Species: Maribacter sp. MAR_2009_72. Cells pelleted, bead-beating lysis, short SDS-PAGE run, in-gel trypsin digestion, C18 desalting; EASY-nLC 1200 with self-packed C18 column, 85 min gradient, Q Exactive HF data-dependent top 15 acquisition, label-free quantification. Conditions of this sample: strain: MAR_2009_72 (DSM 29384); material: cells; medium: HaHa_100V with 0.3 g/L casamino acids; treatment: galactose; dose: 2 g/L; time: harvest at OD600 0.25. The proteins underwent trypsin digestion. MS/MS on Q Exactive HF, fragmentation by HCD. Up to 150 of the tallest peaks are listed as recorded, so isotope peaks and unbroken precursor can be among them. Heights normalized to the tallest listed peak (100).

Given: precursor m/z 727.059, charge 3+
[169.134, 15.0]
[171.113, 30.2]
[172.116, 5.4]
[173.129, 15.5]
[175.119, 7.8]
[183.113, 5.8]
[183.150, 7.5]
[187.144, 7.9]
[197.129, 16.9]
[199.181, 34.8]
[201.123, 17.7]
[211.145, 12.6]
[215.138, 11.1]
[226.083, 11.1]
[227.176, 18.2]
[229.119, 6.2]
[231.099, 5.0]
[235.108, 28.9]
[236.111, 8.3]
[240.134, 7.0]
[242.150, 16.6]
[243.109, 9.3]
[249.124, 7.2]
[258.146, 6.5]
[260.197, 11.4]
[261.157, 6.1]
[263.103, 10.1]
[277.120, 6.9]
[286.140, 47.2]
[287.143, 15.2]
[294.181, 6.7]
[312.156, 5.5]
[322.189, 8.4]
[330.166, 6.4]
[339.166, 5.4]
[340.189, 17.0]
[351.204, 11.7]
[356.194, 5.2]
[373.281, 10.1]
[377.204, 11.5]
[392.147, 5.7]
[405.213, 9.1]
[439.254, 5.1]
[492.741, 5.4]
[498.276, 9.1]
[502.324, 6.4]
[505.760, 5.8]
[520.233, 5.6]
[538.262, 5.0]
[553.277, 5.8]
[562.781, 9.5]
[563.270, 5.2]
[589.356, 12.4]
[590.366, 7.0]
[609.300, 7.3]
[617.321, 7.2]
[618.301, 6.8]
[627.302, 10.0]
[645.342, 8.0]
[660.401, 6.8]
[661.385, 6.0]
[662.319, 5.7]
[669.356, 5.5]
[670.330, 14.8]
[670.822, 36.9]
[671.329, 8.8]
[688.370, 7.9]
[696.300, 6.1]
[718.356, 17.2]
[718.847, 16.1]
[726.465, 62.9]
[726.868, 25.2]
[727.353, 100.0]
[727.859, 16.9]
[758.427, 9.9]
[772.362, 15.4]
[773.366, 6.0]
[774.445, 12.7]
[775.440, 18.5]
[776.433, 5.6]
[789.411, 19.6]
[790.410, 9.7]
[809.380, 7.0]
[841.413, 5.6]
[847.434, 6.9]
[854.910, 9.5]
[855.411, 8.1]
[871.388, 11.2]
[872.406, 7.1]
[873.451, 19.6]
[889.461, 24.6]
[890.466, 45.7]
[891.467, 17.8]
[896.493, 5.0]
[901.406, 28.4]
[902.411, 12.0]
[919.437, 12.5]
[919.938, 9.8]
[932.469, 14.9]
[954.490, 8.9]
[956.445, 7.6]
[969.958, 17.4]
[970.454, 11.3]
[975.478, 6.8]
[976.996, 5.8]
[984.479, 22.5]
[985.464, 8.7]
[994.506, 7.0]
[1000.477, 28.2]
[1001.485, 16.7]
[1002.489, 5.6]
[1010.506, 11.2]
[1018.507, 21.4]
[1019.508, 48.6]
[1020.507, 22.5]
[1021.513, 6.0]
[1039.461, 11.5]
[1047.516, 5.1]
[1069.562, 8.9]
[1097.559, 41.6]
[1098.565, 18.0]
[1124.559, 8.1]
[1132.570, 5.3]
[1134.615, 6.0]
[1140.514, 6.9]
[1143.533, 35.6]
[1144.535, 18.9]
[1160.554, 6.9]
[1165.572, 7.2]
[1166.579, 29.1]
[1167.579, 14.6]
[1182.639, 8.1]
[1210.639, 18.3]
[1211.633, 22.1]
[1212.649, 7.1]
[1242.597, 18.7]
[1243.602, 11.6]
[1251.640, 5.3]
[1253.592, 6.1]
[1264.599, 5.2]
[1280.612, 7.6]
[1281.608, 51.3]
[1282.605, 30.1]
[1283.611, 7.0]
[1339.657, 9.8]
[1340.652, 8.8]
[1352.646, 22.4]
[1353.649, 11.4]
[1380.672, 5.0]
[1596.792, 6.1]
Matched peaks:
  199.181 a2+
  227.176 b2+
  261.157 y2+
  617.321 y5+
  688.370 y6+
  789.411 y7+
  790.410 y7+ isotope
  932.469 y8+
  976.996 y17++
  1132.570 y10+
  1134.615 b10+
  1352.646 y12+
  1353.649 y12+ isotope
  1596.792 y14+
Ranking:
1. LIVEKPFGYSLE[Methyl]TAQDLNK (40%)
2. other (60%)